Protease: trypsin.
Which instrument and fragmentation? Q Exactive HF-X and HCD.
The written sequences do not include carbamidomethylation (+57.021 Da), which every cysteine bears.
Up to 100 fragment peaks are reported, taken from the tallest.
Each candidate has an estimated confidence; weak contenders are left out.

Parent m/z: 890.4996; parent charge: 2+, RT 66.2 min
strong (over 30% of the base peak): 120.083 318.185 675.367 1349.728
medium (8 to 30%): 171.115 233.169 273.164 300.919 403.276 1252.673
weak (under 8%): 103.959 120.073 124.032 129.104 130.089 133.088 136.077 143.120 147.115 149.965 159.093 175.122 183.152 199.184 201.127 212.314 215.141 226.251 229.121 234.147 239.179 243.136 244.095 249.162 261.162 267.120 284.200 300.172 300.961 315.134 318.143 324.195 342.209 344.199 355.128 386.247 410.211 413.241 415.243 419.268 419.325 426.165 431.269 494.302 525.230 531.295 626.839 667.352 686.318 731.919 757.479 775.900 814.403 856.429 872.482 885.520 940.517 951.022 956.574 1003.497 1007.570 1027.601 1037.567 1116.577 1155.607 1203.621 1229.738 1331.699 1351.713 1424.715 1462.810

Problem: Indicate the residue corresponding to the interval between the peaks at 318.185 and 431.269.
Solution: The step is 113.084; leucine or isoleucine (L/I) has residue mass 113.084 and matches it.

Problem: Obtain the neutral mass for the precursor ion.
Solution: That works out to 1778.985 Da: (m/z − 1.00728) × 2.

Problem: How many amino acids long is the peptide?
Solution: Its length is 16 residues.

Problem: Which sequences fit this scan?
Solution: GIFLPPSQFEGLFLSK
Certainty: 0.99

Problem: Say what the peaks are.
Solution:
120.083  immonium F
129.104  y1-H2O
130.089  y1-NH3
143.120  a2
147.115  y1
171.115  b2
201.127  int LS
233.169  int IF-CO
234.147  y2
261.162  int IF
300.172  b3-H2O
318.185  b3
403.276  a4
410.211  int PPSQ
431.269  b4
494.302  y4
626.839  y11^2
675.367  y12^2
686.318  int PPSQFE
731.919  y13^2
940.517  y8
1116.577  b10
1155.607  y10
1252.673  y11
1331.699  y12-H2O
1349.728  y12
1462.810  y13

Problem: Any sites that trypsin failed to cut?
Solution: None.

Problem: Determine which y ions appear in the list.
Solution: y1, y2, y4, y8, y10, y11, y12 and y13.